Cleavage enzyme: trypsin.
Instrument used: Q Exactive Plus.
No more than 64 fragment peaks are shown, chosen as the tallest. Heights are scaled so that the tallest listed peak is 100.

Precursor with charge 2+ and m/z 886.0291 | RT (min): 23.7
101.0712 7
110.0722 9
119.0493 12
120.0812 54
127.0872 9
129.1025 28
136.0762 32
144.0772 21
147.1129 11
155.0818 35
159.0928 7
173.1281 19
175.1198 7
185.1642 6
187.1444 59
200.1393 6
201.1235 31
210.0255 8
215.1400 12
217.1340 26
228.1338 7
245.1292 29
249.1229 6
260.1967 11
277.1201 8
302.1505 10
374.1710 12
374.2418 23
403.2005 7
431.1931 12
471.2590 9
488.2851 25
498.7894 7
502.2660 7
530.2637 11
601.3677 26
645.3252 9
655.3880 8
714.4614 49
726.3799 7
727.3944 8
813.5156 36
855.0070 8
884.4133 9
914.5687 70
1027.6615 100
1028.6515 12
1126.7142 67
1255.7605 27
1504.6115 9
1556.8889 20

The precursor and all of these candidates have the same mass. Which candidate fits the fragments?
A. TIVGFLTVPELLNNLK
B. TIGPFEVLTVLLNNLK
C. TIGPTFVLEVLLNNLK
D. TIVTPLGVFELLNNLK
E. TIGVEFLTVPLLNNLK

TIGPFEVLTVLLNNLK, labeled B.

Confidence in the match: 90%
Peak annotations:
- 1027.6615: y9
- 914.5687: y8
- 1126.7142: y10
- 187.1444: a2
- 120.0812: imm(F)
- 714.4614: y6
- 813.5156: y7
- 155.0818: GP internal
- 201.1235: TV internal
- 245.1292: PF internal
- 129.1025: y1-H2O
- 1255.7605: y11
- 217.1340: PF-CO internal
- 601.3677: y5
- 488.2851: y4
- 374.2418: y3
- 1556.8889: y14
- 173.1281: TV-CO internal
- 215.1400: b2
- 374.1710: PFE internal
- 431.1931: GPFE internal
- 147.1129: y1
- 260.1967: y2
- 302.1505: GPF internal
- 645.3252: b6
- 471.2590: y4-NH3
- 127.0872: GP-CO internal
- 277.1201: FE internal
- 726.3799: b7-H2O
- 228.1338: LN internal
- 249.1229: FE-CO internal
- 200.1393: LN-CO internal